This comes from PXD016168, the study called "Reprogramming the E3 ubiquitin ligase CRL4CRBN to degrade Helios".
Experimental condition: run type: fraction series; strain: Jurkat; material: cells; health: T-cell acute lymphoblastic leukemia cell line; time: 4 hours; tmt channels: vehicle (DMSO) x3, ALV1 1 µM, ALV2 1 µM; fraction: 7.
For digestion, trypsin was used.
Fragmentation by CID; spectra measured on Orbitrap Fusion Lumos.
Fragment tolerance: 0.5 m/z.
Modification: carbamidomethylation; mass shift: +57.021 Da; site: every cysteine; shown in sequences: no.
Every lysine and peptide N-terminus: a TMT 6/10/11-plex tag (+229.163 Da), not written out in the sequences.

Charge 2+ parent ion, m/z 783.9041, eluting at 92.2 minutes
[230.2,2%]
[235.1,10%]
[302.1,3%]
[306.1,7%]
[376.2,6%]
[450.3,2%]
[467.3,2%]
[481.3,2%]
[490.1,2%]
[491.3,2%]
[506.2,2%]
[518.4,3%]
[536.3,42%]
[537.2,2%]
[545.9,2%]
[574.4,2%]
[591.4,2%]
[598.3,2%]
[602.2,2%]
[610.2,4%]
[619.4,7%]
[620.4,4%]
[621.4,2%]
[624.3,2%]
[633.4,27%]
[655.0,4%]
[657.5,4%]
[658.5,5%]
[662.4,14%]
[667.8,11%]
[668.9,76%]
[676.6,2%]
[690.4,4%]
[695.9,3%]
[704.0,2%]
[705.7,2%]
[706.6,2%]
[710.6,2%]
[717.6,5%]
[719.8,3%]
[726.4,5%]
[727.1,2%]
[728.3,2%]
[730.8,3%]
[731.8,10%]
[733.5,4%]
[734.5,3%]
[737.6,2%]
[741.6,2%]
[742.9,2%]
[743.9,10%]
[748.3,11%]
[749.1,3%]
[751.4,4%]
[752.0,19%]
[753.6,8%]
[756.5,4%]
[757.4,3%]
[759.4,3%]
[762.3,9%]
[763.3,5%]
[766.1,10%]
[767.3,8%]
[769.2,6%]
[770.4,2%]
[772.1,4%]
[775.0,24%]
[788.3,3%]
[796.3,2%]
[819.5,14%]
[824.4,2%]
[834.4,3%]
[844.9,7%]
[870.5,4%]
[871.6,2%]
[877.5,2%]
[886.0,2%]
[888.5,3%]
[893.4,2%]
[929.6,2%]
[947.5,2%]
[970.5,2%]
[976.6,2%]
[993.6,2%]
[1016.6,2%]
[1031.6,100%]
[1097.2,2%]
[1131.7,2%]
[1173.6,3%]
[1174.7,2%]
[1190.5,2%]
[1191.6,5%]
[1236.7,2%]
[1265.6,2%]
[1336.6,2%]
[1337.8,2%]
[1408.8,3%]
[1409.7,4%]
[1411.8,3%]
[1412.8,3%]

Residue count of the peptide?
12 amino acid residues.

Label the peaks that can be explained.
y_3 +APD (302.1), y_5 +PH (536.3), y_7 +PD (748.3), b_3 +YIL (619.4), b_4 +A (690.4), b_5 +E (819.5), b_7 +PD (1031.6), b_9 +PH (1265.6), b_10 +A (1336.6), b_10^2 (668.9), a_3 (591.4), a_4 (662.4), a_6 (888.5), b_9^2 or y_6-H2O (633.4), parent-H2O^2 (775.0), y_5 iso1 (537.2), b_3 iso1 (620.4), y_7 iso1 (749.1), b_10 iso1 (1337.8)

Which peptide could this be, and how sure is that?
YILAEPDPHAPD
Conf.: 0.99

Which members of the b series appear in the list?
b3, b4, b5, b7, b9 and b10.

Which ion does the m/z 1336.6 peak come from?
The peak at m/z 1336.6 is the ion b_10, which here means the first 10 residues (YILAEPDPHA), charge 1+.

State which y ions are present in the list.
y3, y5 and y7.